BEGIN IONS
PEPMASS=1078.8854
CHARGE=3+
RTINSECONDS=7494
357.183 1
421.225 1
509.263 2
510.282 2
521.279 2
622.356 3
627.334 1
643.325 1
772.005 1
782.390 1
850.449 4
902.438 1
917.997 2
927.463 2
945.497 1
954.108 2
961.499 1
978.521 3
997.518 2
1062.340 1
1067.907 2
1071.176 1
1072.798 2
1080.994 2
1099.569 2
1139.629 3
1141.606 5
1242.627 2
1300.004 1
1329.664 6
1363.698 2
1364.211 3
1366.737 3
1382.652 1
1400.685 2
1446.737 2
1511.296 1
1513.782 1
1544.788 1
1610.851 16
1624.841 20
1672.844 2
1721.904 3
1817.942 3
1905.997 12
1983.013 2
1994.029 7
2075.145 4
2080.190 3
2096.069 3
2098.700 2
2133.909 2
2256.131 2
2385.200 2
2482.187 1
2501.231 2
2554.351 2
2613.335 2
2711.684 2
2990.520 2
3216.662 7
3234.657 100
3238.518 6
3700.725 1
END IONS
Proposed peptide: AALKNPNAM[+15.9949]LVNLEEPLASTYQDILYQAK
Conf.: 0.95
Elemental formula: C144H232N36O46S; Mass error: -9.2 ppm; Explained intensity: 72%; Bond coverage: 15 of 28; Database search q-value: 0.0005; Cleavage: one end was not made by the enzyme; Stretches of unproven order: A1-M9, L10-V11, D23-I24, Y26-A28
Peak labels: 509.263 -> y4; 622.356 -> y5; 627.334 -> b12++; 917.997 -> b17++; 927.463 -> b9; 961.499 -> y8-NH3; 978.521 -> y8; 1139.629 -> b11; 1141.606 -> y9; 1242.627 -> y10; 1329.664 -> y11; 1363.698 -> b25++; 1364.211 -> b25++ M+1; 1366.737 -> b13; 1400.685 -> y12; 1513.782 -> y13; 1544.788 -> b28++; 1610.851 -> y14; 1624.841 -> b15; 1721.904 -> b16; 1817.942 -> b17-NH3; 1905.997 -> b18; 2096.069 -> y18; 2385.200 -> b22; 2482.187 -> b23-H2O; 2613.335 -> b24; 3234.657 -> precursor

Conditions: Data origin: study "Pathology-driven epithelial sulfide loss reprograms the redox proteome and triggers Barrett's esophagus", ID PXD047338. Sample: Homo sapiens. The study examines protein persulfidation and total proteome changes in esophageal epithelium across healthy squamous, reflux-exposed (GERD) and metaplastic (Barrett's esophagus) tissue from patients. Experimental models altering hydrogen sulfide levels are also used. Conditions of this sample: material: esophageal biopsy. The digest was prepared with trypsin. Data were collected on timsTOF Pro 2.